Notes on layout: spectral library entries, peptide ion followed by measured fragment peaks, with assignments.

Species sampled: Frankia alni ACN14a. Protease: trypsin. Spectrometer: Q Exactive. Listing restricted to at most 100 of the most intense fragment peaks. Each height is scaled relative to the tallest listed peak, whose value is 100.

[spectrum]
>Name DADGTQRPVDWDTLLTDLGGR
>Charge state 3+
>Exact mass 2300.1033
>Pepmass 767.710
Peak m/z | abundance | annotation
158.092 | 3 | y1-NH3
159.078 | 29 | a2
159.093 | 21 | imm W
169.133 | 4 | internal PV-CO
175.120 | 9 | y1
187.072 | 21 | b2
187.144 | 10 | internal TL-CO
197.128 | 4 | internal PV
199.180 | 3 | 
215.139 | 9 | internal TL
217.082 | 8 | internal DT
227.102 | 3 | 
232.141 | 4 | y2
272.136 | 4 | y3-NH3
274.123 | 4 | 
274.187 | 4 | 
285.085 | 3 | 
289.162 | 16 | y3
299.209 | 5 | 
302.105 | 11 | 
312.156 | 10 | internal PVD
328.153 | 4 | 
330.166 | 5 | internal DTL
385.153 | 5 | internal WDT-H2O
385.220 | 3 | y4-NH3
402.246 | 57 | y4
403.163 | 4 | internal WDT
411.187 | 5 | 
417.139 | 4 | internal DWD
429.198 | 4 | 
439.183 | 4 | 
442.161 | 3 | b5-H2O
443.241 | 5 | 
460.170 | 4 | b5
500.245 | 5 | y5-NH3
517.273 | 28 | y5
518.189 | 3 | internal DWDT
528.247 | 3 | b10 2+
558.263 | 3 | 
567.301 | 19 | 
613.259 | 7 | internal PVDWD
618.322 | 89 | y6
621.275 | 4 | b11 2+
623.313 | 3 | 
636.285 | 3 | 
669.791 | 3 | b12-H2O 2+
678.794 | 3 | b12 2+
679.294 | 3 | b12 2+ 13C
682.340 | 29 | 
711.310 | 7 | 
713.399 | 6 | y7-H2O
717.349 | 3 | 
720.313 | 9 | b13-H2O 2+
729.318 | 12 | b13 2+
731.405 | 100 | y7
744.328 | 19 | b7
754.384 | 11 | 
769.366 | 5 | 
770.376 | 6 | 
776.860 | 3 | b14-H2O 2+
781.409 | 7 | 
844.490 | 28 | y8
852.402 | 4 | 
857.451 | 4 | y15 2+
869.417 | 8 | 
896.458 | 6 | 
897.435 | 7 | 
901.998 | 5 | 
912.456 | 8 | a9
912.974 | 5 | y16-NH3 2+
921.478 | 4 | y16 2+
921.987 | 6 | y16 2+ 13C
922.447 | 4 | b9-H2O
940.450 | 21 | b9
945.537 | 24 | y9
972.006 | 4 | y17 2+
980.462 | 3 | 
991.510 | 4 | y18-H2O 2+
998.471 | 4 | b18-NH3 2+
1000.512 | 14 | y18 2+
1037.471 | 7 | b10-H2O
1042.556 | 4 | y10-H2O
1049.524 | 6 | y19-NH3 2+
1055.480 | 45 | b10
1058.027 | 10 | y19 2+
1060.562 | 14 | y10
1082.536 | 5 | 
1138.521 | 4 | 
1170.513 | 4 | 
1240.611 | 4 | 
1241.566 | 10 | b11
1246.648 | 6 | y11
1341.640 | 3 | 
1356.586 | 15 | b12
1361.677 | 3 | y12
1413.610 | 3 | 
1439.621 | 10 | b13-H2O
1457.627 | 9 | b13
1542.742 | 3 | 
1570.721 | 5 | b14
P(correct): 0.99

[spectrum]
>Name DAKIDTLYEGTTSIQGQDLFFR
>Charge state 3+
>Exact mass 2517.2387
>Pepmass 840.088
Peak m/z | abundance | annotation
173.128 | 10 | internal SI-CO
175.119 | 35 | y1
183.076 | 6 | 
185.092 | 6 | 
185.128 | 7 | 
187.072 | 15 | b2
197.128 | 6 | internal TL-H2O
200.103 | 14 | 
201.125 | 8 | internal SI
211.143 | 7 | 
213.087 | 12 | 
214.118 | 6 | 
215.139 | 12 | internal TL
224.104 | 6 | 
228.133 | 6 | 
242.149 | 8 | internal IQ
284.124 | 9 | 
284.160 | 6 | 
293.114 | 8 | internal YE
300.156 | 11 | 
322.188 | 17 | y2
363.167 | 6 | 
383.191 | 6 | 
400.219 | 6 | 
411.186 | 6 | 
428.255 | 11 | b4
451.264 | 6 | 
469.256 | 18 | y3
496.751 | 10 | y8-H2O 2+
497.242 | 10 | y8-NH3 2+
513.305 | 8 | 
522.241 | 7 | 
543.278 | 11 | b5
566.295 | 7 | 
582.342 | 25 | y4
596.301 | 6 | 
612.376 | 8 | 
644.331 | 11 | b6
645.329 | 13 | 
646.322 | 9 | 
671.323 | 6 | 
680.329 | 9 | 
697.367 | 19 | y5
739.400 | 8 | b7-H2O
742.368 | 6 | 
757.411 | 25 | b7
769.941 | 6 | 
770.399 | 21 | 
770.946 | 10 | 
771.388 | 10 | 
773.415 | 8 | 
773.916 | 9 | 
805.947 | 6 | 
808.399 | 6 | y6-NH3
825.431 | 19 | y6
831.400 | 8 | 
838.308 | 13 | 
853.977 | 9 | 
858.471 | 7 | 
874.483 | 10 | 
882.447 | 100 | y7
889.503 | 9 | 
902.469 | 9 | b8-H2O
917.455 | 19 | 
920.470 | 16 | b8
921.491 | 8 | 
935.996 | 12 | 
936.497 | 26 | 
939.006 | 9 | 
945.506 | 6 | 
971.531 | 10 | 
972.012 | 14 | 
977.476 | 7 | 
978.478 | 8 | 
988.534 | 7 | 
992.498 | 14 | y8-H2O
993.483 | 35 | y8-NH3
1004.513 | 8 | 
1010.505 | 71 | y8
1024.388 | 21 | 
1028.525 | 6 | 
1043.477 | 19 | 
1045.539 | 6 | 
1046.496 | 8 | 
1049.518 | 12 | b9
1088.552 | 7 | 
1104.111 | 6 | 
1106.545 | 10 | b10
1123.591 | 28 | y9
1137.486 | 22 | 
1160.552 | 6 | 
1189.558 | 8 | 
1210.625 | 30 | y10
1250.587 | 6 | 
1311.677 | 11 | y11
1377.669 | 8 | b13-H2O
1394.763 | 6 | 
1395.722 | 6 | 
1433.691 | 6 | 
1469.747 | 6 | y13
P(correct): 0.99

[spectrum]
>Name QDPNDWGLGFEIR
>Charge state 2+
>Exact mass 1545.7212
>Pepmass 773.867
Peak m/z | abundance | annotation
110.072 | 5 | 
115.087 | 4 | 
120.081 | 12 | imm F
129.066 | 3 | 
129.103 | 9 | 
130.065 | 3 | 
136.076 | 4 | 
154.098 | 5 | 
155.081 | 7 | 
157.134 | 4 | 
158.092 | 4 | y1-NH3
159.092 | 11 | imm W
167.081 | 7 | 
169.097 | 4 | 
171.113 | 5 | internal GL
175.119 | 35 | y1
181.061 | 16 | 
183.149 | 6 | 
184.108 | 6 | internal PN-CO
185.092 | 3 | internal DP-CO
185.129 | 8 | 
185.165 | 4 | 
197.128 | 4 | 
198.087 | 27 | 
199.072 | 6 | 
199.108 | 3 | 
200.102 | 3 | 
201.123 | 5 | 
211.144 | 6 | 
212.103 | 28 | internal PN
213.087 | 4 | internal DP
213.159 | 3 | 
216.098 | 12 | a2
226.082 | 34 | b2-H2O
227.065 | 14 | b2-NH3
229.118 | 6 | 
242.150 | 3 | 
244.092 | 24 | b2
256.165 | 3 | 
271.176 | 5 | y2-NH3
288.203 | 37 | y2
300.155 | 6 | 
310.103 | 8 | 
327.130 | 72 | internal DPN
334.140 | 3 | internal GFE
341.144 | 3 | b3
417.246 | 10 | y3
437.178 | 3 | b4-H2O
438.164 | 5 | b4-NH3
442.153 | 3 | 
468.186 | 8 | 
485.214 | 8 | 
486.229 | 3 | 
490.279 | 7 | 
507.185 | 3 | 
513.208 | 5 | internal PNDW
527.341 | 4 | 
535.183 | 3 | 
552.206 | 16 | b5-H2O
553.194 | 26 | b5-NH3
564.316 | 9 | y4
570.225 | 5 | 
614.365 | 4 | 
615.274 | 5 | 
621.336 | 58 | y5
626.412 | 4 | 
627.407 | 3 | 
643.814 | 7 | y11-NH3 2+
646.368 | 6 | 
652.325 | 20 | y11 2+
683.316 | 4 | internal PNDWGL
728.357 | 4 | 
734.421 | 19 | y6
739.267 | 4 | b6-NH3
756.357 | 4 | 
756.843 | 4 | 
764.862 | 16 | p-H2O 2+
791.441 | 100 | y7
796.278 | 5 | 
841.468 | 6 | 
845.464 | 5 | 
872.406 | 5 | 
873.419 | 5 | 
920.518 | 3 | 
939.528 | 7 | 
940.531 | 7 | 
960.495 | 3 | y8-NH3
965.517 | 5 | 
977.521 | 63 | y8
999.526 | 4 | 
1021.517 | 5 | 
1022.517 | 9 | 
1064.573 | 3 | 
1092.548 | 26 | y9
1123.560 | 3 | 
1189.569 | 3 | y10-NH3
1206.592 | 18 | y10
1217.568 | 3 | 
1286.613 | 4 | y11-NH3
1303.646 | 45 | y11
P(correct): 0.99

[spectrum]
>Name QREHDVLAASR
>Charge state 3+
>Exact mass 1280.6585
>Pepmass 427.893
Peak m/z | abundance | annotation
98.985 | 5 | 
100.076 | 9 | 
101.071 | 4 | a1
102.055 | 5 | imm E
110.072 | 23 | imm H
112.088 | 11 | imm R-NH3
115.087 | 9 | internal AA-CO
127.087 | 4 | 
128.108 | 3 | 
129.103 | 45 | 
129.112 | 4 | imm R
130.086 | 13 | 
136.076 | 25 | 
141.102 | 4 | 
143.082 | 4 | internal AA
144.126 | 4 | 
147.113 | 11 | 
157.096 | 19 | 
157.133 | 5 | internal LA-CO
158.093 | 5 | y1-NH3
159.076 | 3 | internal AS
169.098 | 9 | 
173.129 | 5 | 
175.119 | 41 | y1
183.150 | 3 | 
185.092 | 29 | 
185.129 | 5 | internal LA
186.124 | 8 | 
187.108 | 5 | 
203.128 | 10 | 
208.952 | 7 | 
213.089 | 3 | 
215.415 | 8 | 
238.120 | 4 | 
241.081 | 3 | 
245.125 | 5 | y2-NH3
248.160 | 9 | 
253.627 | 20 | 
255.146 | 5 | 
256.129 | 16 | 
262.140 | 17 | 
267.626 | 11 | b4-NH3 2+
272.171 | 4 | 
276.139 | 15 | b4 2+
291.110 | 5 | 
297.659 | 9 | 
299.668 | 27 | 
310.609 | 5 | 
312.178 | 10 | 
324.647 | 22 | b5-H2O 2+
325.139 | 36 | b5-NH3 2+
325.214 | 10 | 
329.194 | 8 | 
333.189 | 14 | y3
333.651 | 100 | b5 2+
335.061 | 4 | 
345.690 | 3 | 
357.185 | 16 | 
360.183 | 3 | 
366.125 | 3 | 
368.165 | 4 | 
369.190 | 21 | 
369.684 | 3 | 
374.180 | 4 | b6-H2O 2+
374.676 | 3 | b6-NH3 2+
376.675 | 9 | 
383.139 | 3 | 
383.186 | 27 | b6 2+
387.201 | 3 | y4-NH3
388.169 | 3 | 
403.208 | 5 | 
404.225 | 70 | y4
414.251 | 3 | 
417.641 | 10 | 
419.256 | 3 | 
432.281 | 3 | 
453.160 | 10 | 
495.706 | 10 | 
501.281 | 12 | 
509.706 | 4 | 
514.244 | 4 | 
517.310 | 63 | y5
533.265 | 3 | 
551.270 | 4 | b4
556.242 | 8 | 
576.331 | 9 | 
598.332 | 52 | 
616.380 | 17 | y6
638.375 | 9 | 
649.273 | 3 | b5-NH3
655.326 | 3 | 
666.295 | 25 | b5
667.307 | 9 | 
669.375 | 14 | 
690.377 | 4 | 
731.404 | 9 | y7
739.428 | 8 | 
765.363 | 4 | b6
P(correct): 0.99